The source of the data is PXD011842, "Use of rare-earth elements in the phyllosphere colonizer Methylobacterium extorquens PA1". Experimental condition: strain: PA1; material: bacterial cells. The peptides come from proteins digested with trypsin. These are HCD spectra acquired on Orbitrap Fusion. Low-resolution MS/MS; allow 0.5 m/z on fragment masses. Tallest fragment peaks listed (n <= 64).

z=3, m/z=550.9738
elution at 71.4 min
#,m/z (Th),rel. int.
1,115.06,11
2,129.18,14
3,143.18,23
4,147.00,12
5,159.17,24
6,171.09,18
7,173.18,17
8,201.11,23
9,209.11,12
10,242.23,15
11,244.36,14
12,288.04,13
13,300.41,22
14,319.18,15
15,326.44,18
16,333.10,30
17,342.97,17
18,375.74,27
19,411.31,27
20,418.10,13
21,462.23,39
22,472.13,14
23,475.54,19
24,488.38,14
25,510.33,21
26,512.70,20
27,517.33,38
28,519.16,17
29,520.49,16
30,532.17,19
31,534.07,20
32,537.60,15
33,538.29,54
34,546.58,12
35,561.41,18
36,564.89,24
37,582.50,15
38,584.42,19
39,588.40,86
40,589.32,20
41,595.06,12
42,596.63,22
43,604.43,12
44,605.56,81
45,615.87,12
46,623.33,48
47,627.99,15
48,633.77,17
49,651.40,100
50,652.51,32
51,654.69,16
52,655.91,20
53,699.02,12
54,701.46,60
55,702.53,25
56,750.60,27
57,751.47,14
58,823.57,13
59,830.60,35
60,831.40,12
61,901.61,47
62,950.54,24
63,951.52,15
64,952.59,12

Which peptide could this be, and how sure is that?
HADTLIVAEIAVEAAK
Assignment confidence: confident

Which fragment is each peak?
517.33 (y5); 588.40 (y6); 701.46 (y7); 830.60 (y8); 901.61 (y9); 209.11 (b2); 538.29 (b5); 651.40 (b6); 326.44 (b6^2); 750.60 (b7); 375.74 (b7^2); 411.31 (b8^2); 950.54 (b9); 129.18 (y1-H2O); 510.33 (a5); 589.32 (y6 iso1); 652.51 (b6 iso1); 702.53 (y7 iso1); 751.47 (b7 iso1); 951.52 (b9 iso1)